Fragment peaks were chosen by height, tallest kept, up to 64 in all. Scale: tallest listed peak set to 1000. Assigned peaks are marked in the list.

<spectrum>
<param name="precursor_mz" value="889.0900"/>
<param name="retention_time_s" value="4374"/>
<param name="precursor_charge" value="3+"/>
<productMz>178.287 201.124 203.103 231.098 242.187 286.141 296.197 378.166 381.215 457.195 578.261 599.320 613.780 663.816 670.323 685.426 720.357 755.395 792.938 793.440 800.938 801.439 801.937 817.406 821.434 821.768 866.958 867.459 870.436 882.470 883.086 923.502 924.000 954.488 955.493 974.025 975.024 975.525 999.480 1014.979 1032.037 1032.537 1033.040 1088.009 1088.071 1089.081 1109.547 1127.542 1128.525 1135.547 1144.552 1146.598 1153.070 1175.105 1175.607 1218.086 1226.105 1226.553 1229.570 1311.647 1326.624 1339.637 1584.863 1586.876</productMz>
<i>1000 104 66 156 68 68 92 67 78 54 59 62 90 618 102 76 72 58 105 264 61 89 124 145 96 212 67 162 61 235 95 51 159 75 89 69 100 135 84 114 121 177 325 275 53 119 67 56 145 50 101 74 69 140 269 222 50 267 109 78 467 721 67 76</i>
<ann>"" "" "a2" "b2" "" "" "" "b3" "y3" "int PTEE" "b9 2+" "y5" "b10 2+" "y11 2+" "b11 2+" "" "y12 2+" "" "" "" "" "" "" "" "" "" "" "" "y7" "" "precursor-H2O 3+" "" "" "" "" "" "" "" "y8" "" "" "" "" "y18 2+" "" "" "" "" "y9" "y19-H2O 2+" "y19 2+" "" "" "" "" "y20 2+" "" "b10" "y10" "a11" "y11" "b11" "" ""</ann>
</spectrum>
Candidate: TEFLFMDRDALPTEEE[Methyl]QFAAYK (0.85); else other (0.15)
Modified residues: methylation on E16; Elemental formula: C121H177N27O39S; Precursor mass error: +2.4 ppm; Explained intensity: 43%; Bonds covered: 12 of 21; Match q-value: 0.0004; Organism: Escherichia coli; Neutral mass: 2664.248 Da; Residues whose order the peaks leave open: T1-E2, F5-D9, E16-Q17, F18-A19, A20-K22

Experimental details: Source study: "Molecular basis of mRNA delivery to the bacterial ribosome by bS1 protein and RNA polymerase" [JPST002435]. This one is from Escherichia coli. Enzymatic digestion was performed using trypsin. The fragmentation method was HCD, and the measurements were made on Orbitrap Fusion Lumos.